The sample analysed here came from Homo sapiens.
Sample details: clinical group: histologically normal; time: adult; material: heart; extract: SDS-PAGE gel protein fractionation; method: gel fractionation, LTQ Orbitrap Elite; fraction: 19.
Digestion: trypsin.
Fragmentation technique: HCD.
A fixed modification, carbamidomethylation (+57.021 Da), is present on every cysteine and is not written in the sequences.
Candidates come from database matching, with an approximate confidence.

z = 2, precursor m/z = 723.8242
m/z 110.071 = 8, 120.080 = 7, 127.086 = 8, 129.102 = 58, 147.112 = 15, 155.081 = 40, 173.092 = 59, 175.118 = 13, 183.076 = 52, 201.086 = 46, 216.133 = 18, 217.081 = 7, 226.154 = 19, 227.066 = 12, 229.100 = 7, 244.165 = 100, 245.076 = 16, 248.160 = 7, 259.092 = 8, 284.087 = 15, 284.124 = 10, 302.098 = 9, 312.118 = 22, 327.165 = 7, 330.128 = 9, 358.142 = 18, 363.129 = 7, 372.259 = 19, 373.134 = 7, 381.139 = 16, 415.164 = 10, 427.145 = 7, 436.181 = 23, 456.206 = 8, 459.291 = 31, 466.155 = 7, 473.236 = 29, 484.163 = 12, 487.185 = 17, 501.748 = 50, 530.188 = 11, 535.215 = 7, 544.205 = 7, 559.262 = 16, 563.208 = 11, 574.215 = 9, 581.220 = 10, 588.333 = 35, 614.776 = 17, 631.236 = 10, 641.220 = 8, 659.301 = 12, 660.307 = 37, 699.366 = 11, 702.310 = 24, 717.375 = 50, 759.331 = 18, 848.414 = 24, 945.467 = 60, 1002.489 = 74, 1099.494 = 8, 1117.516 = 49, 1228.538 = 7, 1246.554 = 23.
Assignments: internal GP-28 (127.09); y1-18 (129.10); y1 (147.11); internal GP (155.08); a2 (173.09); b2-18 (183.08); b2 (201.09); internal SK (216.13); internal ES (217.08); y2-18 (226.15); internal ED-18 (227.07); internal PM (229.10); y2 (244.17); internal ED (245.08); internal EE (259.09); internal EDG-18 (284.09); internal EDG (302.10); b3-18 (312.12); b3 (330.13); internal PME (358.14); y3 (372.26); internal AEDG (373.13); internal GPME (415.16); b4-18 (427.15); y4 (459.29); y8^2 (473.24); b5-18 (484.16); internal PMEE (487.19); y9^2 (501.75); y10^2 (559.26); internal PMEES (574.22); b6-18 (581.22); y5 (588.33); y11-18^2 (614.78); y12^2 (659.30); y6-18 (699.37); internal PMEESK (702.31); y6 (717.38); y7 (848.41); y8 (945.47); y9 (1002.49); y10 (1117.52); y11-18 (1228.54); y11 (1246.55)
Best candidate: EAEDGPMEESKPK, 99%
Modifications: none | Chemical formula: C59H95N15O25S | Monoisotopic mass: 1445.6344 Da | Precursor error: -0.4 ppm | Intensity explained: 83% | Species: Homo sapiens | Precursor neutral mass: 1445.634 Da